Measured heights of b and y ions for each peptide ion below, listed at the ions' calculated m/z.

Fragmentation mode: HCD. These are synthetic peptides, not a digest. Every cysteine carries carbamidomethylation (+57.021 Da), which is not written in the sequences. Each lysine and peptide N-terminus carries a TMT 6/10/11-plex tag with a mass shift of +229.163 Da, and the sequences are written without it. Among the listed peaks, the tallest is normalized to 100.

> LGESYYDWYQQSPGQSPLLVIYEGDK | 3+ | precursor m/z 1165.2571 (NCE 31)
376.276 34.01 "y1"
491.303 5.00 "y2"
529.318 8.00 "b3"
548.324 35.01 "y3"
616.350 6.00 "b4"
677.367 27.00 "y4"
779.414 21.00 "b5"
840.430 81.98 "y5"
872.988 39.99 "y14 2+"
916.504 12.00 "y15 2+"
942.477 22.00 "b6"
953.514 100.00 "y6"
1052.583 62.01 "y7"
1057.504 95.02 "b7"
1243.583 66.99 "b8"
1278.751 6.00 "y9"
1375.803 81.01 "y10"
1406.647 54.00 "b9"
1462.835 35.01 "y11"
1534.705 35.01 "b10"
1590.894 7.00 "y12"
1662.764 29.00 "b11"
1744.968 32.01 "y14"
1749.796 39.99 "b12"

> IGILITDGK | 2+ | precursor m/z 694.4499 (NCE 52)
343.254 36.01 "b1"
376.276 7.00 "y1"
400.276 100.00 "b2"
433.297 34.01 "y2"
513.360 47.00 "b3"
548.324 5.00 "y3"
626.444 15.00 "b4"
649.372 6.00 "y4"
739.528 1.00 "b5"
762.456 2.00 "y5"
875.540 1.00 "y6"

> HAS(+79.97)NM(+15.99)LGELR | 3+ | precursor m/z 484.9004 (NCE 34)
175.119 16.00 "y1"
184.118 4.00 "b1 2+"
219.637 2.00 "b2 2+"
288.203 47.00 "y2"
294.179 2.00 "y5 2+"
360.157 4.00 "b4 2+"
367.229 24.00 "b1"
367.697 1.00 "y6 2+"
417.246 9.00 "y3"
433.675 4.00 "b5 2+"
438.266 8.00 "b2"
474.267 100.00 "y4"
587.351 42.99 "y5"
734.387 2.00 "y6"

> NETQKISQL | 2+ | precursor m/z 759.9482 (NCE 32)
260.160 3.00 "y2"
344.213 20.00 "b1"
347.193 3.00 "y3"
460.277 1.00 "y4"
473.256 31.01 "b2"
530.314 54.00 "b5 2+"
574.303 11.00 "b3"
586.856 99.02 "b6 2+"
630.372 60.99 "b7 2+"
694.401 100.00 "b8 2+"
702.362 12.00 "b4"
817.534 12.00 "y5"
945.593 6.00 "y6"
1046.641 15.00 "y7"
1059.620 4.00 "b5"
1172.704 3.00 "b6"
1175.683 8.00 "y8"
1259.736 2.00 "b7"

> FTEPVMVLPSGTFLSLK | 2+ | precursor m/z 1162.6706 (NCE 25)
376.276 27.00 "y1"
377.239 17.00 "b1"
478.286 13.00 "b2"
489.360 10.00 "y2"
576.392 20.00 "y3"
607.329 100.00 "b3"
689.476 5.00 "y4"
704.382 4.00 "b4"
803.450 24.00 "b5"
836.544 5.00 "y5"
859.510 4.00 "y14 2+"
934.491 24.00 "b6"
994.613 4.00 "y7"
1033.559 47.00 "b7"
1081.646 4.00 "y8"
1146.643 83.98 "b8"
1178.698 87.01 "y9"
1291.782 26.00 "y10"
1390.851 10.00 "y11"
1521.891 7.00 "y12"
1718.012 13.00 "y14"
1847.055 2.00 "y15"

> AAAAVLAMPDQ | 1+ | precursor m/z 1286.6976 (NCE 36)
147.076 2.00 "y1"
262.103 4.00 "y2"
301.207 15.00 "b1"
359.156 10.00 "y3"
372.244 24.00 "b2"
443.282 43.99 "b3"
490.197 2.00 "y4"
514.319 100.00 "b4"
613.387 83.98 "b5"
726.471 68.02 "b6"
797.508 46.00 "b7"
928.549 3.00 "b8"

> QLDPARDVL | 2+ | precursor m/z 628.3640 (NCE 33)
231.170 1.00 "y2"
358.229 9.00 "b1"
455.769 4.00 "b6 2+"
471.313 4.00 "b2"
513.282 16.00 "b7 2+"
562.817 6.00 "b8 2+"
586.340 100.00 "b3"
670.388 83.01 "y6"
754.430 1.00 "b5"
785.415 1.00 "y7"
898.499 2.00 "y8"

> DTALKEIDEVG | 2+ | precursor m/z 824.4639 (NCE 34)
175.108 2.00 "y2"
345.197 34.01 "b1"
446.245 10.00 "b2"
494.316 13.00 "b5 2+"
517.282 15.00 "b3"
558.837 42.99 "b6 2+"
615.379 15.00 "b7 2+"
630.366 13.00 "b4"
672.892 100.00 "b8 2+"
737.414 46.00 "b9 2+"
786.948 14.00 "b10 2+"
987.624 1.00 "b5"
1018.562 4.00 "y7"
1116.667 2.00 "b6"
1131.646 3.00 "y8"
1202.683 2.00 "y9"
1303.731 3.00 "y10"

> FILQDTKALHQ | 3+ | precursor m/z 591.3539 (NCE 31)
147.076 13.00 "y1"
284.135 41.99 "y2"
377.239 2.00 "b1"
397.219 4.00 "y3"
413.261 2.00 "y5 2+"
463.785 15.00 "y6 2+"
468.257 4.00 "y4"
490.323 7.00 "b2"
521.298 2.00 "y7 2+"
603.407 8.00 "b3"
641.869 2.00 "y9 2+"
652.903 21.00 "b7 2+"
688.421 56.98 "b8 2+"
698.411 1.00 "y10 2+"
731.465 10.00 "b4"
744.963 100.00 "b9 2+"
813.493 12.00 "b10 2+"
825.514 1.00 "y5"
846.492 11.00 "b5"
1041.589 1.00 "y7"

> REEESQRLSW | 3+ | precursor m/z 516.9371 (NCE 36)
193.639 29.42 "b1 2+"
205.097 79.39 "y1"
258.161 23.54 "b2 2+"
292.129 64.70 "y2"
322.682 44.12 "b3 2+"
387.203 41.19 "b4 2+"
430.719 32.35 "b5 2+"
494.749 88.23 "b6 2+"
561.314 29.42 "y4"
572.799 11.77 "b7 2+"
629.341 8.83 "b8 2+"
644.357 8.83 "b3"
672.857 17.65 "b9 2+"
689.373 32.35 "y5"
776.405 100.00 "y6"
860.431 11.77 "b5"
905.448 52.93 "y7"
988.490 11.77 "b6"
1034.490 29.42 "y8"
1163.533 8.83 "y9"

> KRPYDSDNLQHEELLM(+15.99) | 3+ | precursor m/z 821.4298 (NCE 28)
166.053 29.40 "y1"
279.137 29.40 "y2"
392.221 5.88 "y3"
559.840 29.40 "b5 2+"
660.869 41.17 "b7 2+"
717.891 11.76 "b8 2+"
774.433 23.53 "b9 2+"
787.365 11.76 "y6"
838.462 100.00 "b10 2+"
906.992 29.40 "b11 2+"
971.513 23.53 "b12 2+"
1036.034 23.53 "b13 2+"
1092.576 17.64 "b14 2+"
1149.118 11.76 "b15 2+"

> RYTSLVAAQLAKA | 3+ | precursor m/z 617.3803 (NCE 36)
369.211 9.00 "b4 2+"
386.271 4.00 "b1"
425.753 31.01 "b5 2+"
447.313 47.00 "y2"
475.287 60.99 "b6 2+"
510.806 87.99 "b7 2+"
518.350 100.00 "y3"
546.324 54.00 "b8 2+"
610.353 77.00 "b9 2+"
631.434 56.01 "y4"
666.896 12.00 "b10 2+"
702.414 5.00 "b11 2+"
737.414 3.00 "b4"
759.493 18.99 "y5"
830.530 13.00 "y6"
850.498 13.00 "b5"
901.567 9.00 "y7"
949.567 11.00 "b6"
1000.635 1.00 "y8"
1020.604 10.00 "b7"
1091.641 13.00 "b8"
1219.700 6.00 "b9"

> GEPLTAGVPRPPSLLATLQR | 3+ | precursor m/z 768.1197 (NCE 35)
175.119 40.99 "y1"
287.192 11.00 "b1"
303.178 3.00 "y2"
416.234 58.01 "b2"
499.803 2.00 "y9 2+"
513.287 5.00 "b3"
517.309 3.00 "y4"
548.330 35.01 "y10 2+"
588.346 6.00 "y5"
604.353 37.99 "b10 2+"
626.371 16.00 "b4"
674.907 14.00 "y12 2+"
701.430 6.00 "y6"
724.441 3.00 "y13 2+"
727.419 13.00 "b5"
744.922 5.00 "b13 2+"
752.952 8.00 "y14 2+"
788.470 9.00 "y15 2+"
798.456 9.00 "b6"
801.464 20.00 "b14 2+"
814.515 3.00 "y7"
838.994 11.00 "y16 2+"
855.477 52.98 "b7"
858.006 17.00 "b15 2+"
893.525 21.00 "b16 2+"
895.536 2.00 "y17 2+"
901.547 9.00 "y8"
944.049 100.00 "b17 2+"
954.546 32.01 "b8"
998.599 14.00 "y9"
1000.591 12.00 "b18 2+"
1008.584 8.00 "y19 2+"
1051.599 11.00 "b9"
1064.620 21.00 "b19 2+"
1095.652 75.98 "y10"

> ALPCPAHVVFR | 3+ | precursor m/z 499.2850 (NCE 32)
175.119 15.00 "y1"
301.207 9.00 "b1"
322.187 13.00 "y2"
329.195 42.99 "y5 2+"
364.714 4.00 "y6 2+"
413.240 20.00 "y7 2+"
414.291 100.00 "b2"
421.256 29.00 "y3"
488.765 21.00 "b7 2+"
511.344 4.00 "b3"
520.324 52.00 "y4"
538.300 6.00 "b8 2+"
541.782 5.00 "y9 2+"
587.834 4.00 "b9 2+"
598.324 2.00 "y10 2+"
657.383 66.02 "y5"
661.368 3.00 "b10 2+"
671.375 60.99 "b4"
728.420 23.00 "y6"
825.473 56.01 "y7"
839.465 30.00 "b6"
985.504 5.00 "y8"
1082.556 4.00 "y9"